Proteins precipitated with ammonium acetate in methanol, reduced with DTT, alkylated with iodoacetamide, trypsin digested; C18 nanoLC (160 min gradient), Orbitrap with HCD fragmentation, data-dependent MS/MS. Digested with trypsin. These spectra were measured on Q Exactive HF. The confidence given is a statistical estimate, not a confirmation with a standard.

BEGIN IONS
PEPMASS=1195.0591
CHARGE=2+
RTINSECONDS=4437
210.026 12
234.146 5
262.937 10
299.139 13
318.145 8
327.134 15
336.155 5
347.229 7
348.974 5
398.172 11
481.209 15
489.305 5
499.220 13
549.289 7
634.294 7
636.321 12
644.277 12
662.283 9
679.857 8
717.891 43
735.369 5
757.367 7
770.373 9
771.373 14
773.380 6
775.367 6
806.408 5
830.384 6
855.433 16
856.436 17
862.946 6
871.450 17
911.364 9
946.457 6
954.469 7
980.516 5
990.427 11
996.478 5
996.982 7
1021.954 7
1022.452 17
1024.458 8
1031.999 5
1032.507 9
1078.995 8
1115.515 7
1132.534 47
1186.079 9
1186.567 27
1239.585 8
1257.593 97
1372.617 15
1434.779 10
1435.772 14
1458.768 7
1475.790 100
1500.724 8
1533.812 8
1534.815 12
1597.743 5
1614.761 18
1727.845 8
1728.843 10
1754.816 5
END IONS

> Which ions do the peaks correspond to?
ion	m/z
y2	234.146
a2	299.139
internal YAT-H2O	318.145
b2	327.134
internal YAT	336.155
y3	347.229
b3	398.172
b4-H2O	481.209
b4	499.220
y5	549.289
y6	636.321
b5-H2O	644.277
b5	662.283
y7	773.380
b6	775.367
y9	990.427
y18++	996.478
y18++ isotope	996.982
b18++	1021.954
y19++	1031.999
y19++ isotope	1032.507
b9-NH3	1115.515
b9	1132.534
y12-H2O	1239.585
y12	1257.593
y13	1372.617
y14	1500.724
y15-NH3	1597.743
y15	1614.761
y16	1727.845
y16 isotope	1728.843

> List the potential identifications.
YYATYINKDPGLC(+57.02)GHSSDISK, probability 0.99